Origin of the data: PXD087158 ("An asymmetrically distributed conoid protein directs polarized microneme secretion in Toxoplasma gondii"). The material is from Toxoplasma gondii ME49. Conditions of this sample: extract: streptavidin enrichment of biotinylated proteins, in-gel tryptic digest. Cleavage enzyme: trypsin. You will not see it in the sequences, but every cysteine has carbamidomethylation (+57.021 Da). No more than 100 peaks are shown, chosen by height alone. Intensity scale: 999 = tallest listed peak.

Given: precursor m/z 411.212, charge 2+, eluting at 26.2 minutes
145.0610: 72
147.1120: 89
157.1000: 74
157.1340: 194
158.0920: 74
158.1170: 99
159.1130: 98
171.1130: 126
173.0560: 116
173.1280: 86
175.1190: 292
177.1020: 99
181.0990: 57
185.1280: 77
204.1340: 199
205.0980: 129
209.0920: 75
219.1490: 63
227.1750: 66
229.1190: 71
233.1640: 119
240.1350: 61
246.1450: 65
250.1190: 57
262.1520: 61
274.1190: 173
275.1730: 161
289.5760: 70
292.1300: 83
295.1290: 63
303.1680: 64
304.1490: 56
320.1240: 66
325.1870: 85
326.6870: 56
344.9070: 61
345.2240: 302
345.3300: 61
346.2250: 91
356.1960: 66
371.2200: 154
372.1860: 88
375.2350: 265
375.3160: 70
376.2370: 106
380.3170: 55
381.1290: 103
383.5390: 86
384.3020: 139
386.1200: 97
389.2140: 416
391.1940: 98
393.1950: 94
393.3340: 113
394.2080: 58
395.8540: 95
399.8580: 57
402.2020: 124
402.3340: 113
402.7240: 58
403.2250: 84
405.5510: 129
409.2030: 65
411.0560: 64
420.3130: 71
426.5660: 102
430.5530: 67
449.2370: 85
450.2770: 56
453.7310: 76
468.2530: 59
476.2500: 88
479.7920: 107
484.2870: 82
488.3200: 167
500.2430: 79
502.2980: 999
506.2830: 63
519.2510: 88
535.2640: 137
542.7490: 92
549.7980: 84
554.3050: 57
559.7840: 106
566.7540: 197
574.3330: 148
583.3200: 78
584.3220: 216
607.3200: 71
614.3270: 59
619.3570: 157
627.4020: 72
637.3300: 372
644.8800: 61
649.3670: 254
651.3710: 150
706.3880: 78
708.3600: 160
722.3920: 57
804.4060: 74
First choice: DGFLNAGK
Reliability: 99%
Formula: C36H56N10O12; Share of listed intensity explained: 24%; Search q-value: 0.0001; Observed mass: 820.409 Da; Stretches of unproven order: none
Peaks accounted for: 502.2980 -> y5, 389.2140 -> y4, 649.3670 -> y6, 204.1340 -> y2, 275.1730 -> y3, 402.2020 -> prec-H2O 2+, 173.0560 -> b2, 147.1120 -> y1, 372.1860 -> y4-NH3, 325.1870 -> y6 2+, 292.1300 -> a3, 706.3880 -> y7, 145.0610 -> a2, 320.1240 -> b3